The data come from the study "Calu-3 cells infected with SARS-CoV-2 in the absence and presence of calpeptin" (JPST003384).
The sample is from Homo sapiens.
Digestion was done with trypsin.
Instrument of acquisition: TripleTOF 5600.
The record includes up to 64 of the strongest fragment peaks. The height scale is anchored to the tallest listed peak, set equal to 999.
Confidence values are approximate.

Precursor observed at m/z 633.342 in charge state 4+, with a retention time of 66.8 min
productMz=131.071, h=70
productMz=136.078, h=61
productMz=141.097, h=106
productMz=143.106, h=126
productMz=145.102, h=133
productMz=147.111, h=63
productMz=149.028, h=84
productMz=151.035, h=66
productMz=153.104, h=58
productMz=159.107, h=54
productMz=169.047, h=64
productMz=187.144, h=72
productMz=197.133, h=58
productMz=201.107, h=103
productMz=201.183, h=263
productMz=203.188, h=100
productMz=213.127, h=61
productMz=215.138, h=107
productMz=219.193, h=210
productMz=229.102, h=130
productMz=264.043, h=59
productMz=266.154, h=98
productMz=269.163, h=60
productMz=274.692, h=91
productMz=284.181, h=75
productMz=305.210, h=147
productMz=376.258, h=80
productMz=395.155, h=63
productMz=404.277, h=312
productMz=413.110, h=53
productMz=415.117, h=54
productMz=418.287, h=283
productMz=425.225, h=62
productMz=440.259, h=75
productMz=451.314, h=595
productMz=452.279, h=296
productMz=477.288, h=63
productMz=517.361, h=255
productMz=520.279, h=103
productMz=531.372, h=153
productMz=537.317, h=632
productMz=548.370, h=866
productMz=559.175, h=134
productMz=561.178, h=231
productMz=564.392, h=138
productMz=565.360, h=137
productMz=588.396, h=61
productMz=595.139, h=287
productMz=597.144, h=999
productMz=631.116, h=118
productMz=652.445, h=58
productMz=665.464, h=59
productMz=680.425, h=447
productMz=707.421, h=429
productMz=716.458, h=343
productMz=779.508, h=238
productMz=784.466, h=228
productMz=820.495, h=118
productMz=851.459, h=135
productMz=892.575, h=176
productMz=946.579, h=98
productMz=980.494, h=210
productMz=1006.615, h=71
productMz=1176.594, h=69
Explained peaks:
y1 451.314
y2 548.370
y2^2 274.692
b1 452.279
b2 565.360
b5 851.459
b6 980.494
b8-H2O 1176.594
whole tag 305.210
Proposed peptide: [iTRAQ8plex]-FLDGNELTLADC[Methylthio]NLLPK[iTRAQ8plex] (90%)
Mods: an iTRAQ 8-plex tag on the N-terminus, methylthio (MMTS) blocking on C12 and an iTRAQ 8-plex tag on K17 | Calculated mass: 2529.3432 Da | Bonds covered: 6 of 16 | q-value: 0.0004 | Source protein: Chloride intracellular channel protein 1 (CLIC1, O00299) | Taxon: Homo sapiens | Order not fixed by the main ion series: D3-N5, L7-L15